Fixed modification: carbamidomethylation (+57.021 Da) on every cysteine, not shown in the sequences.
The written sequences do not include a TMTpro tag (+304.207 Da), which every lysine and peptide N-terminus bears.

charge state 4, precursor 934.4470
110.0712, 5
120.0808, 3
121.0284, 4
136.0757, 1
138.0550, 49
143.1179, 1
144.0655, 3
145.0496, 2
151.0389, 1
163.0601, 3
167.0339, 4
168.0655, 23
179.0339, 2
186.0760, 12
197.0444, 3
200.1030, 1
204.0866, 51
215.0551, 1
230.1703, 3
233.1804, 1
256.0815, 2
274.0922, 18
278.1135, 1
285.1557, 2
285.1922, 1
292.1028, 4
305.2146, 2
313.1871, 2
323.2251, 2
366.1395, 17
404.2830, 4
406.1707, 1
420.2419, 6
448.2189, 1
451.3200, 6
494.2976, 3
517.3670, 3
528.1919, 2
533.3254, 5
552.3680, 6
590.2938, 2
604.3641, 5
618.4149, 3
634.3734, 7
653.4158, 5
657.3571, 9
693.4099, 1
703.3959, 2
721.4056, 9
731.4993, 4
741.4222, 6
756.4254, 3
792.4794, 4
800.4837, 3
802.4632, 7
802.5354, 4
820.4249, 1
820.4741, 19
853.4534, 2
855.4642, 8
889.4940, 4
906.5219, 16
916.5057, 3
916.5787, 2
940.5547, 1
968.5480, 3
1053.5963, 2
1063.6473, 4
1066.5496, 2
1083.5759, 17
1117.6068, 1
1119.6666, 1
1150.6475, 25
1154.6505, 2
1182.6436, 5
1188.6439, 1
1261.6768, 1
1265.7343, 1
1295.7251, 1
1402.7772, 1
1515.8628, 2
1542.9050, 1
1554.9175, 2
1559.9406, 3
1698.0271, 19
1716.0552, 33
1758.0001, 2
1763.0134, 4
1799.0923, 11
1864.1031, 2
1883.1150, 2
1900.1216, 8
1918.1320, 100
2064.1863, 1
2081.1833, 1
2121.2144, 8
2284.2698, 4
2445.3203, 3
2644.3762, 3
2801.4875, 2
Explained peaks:
204.0866: HexNAc oxonium
138.0550: HexNAc fragment oxonium
1716.0552: Y0
168.0655: HexNAc-2H2O oxonium
274.0922: NeuAc-H2O oxonium
366.1395: HexHexNAc oxonium
186.0760: HexNAc-H2O oxonium
451.3200: y1
552.3680: y2
653.4158: y3
292.1028: NeuAc oxonium
731.4993: b4
802.5354: b5
404.2830: b1
2284.2698: Y3
1063.6473: b7
618.4149: b3
144.0655: HexNAc fragment oxonium
517.3670: b2
120.0808: immonium F
800.4837: y4
528.1919: Hex2HexNAc oxonium
305.2146: intact tag
916.5787: b6
1265.7343: b9
Leading candidate: VLTLANFTTK plus an N-glycan near 2019 Da; its composition is open - high
Measured neutral mass: 3733.759 Da

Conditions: Sample organism: Rattus norvegicus. Experimental condition: material: hippocampus; time: young adult (8 weeks old at start); tmt mix: ethanol gavage and water gavage rats; fraction: 16. Digestion of the proteins employed trypsin. MS/MS acquired on Q Exactive HF.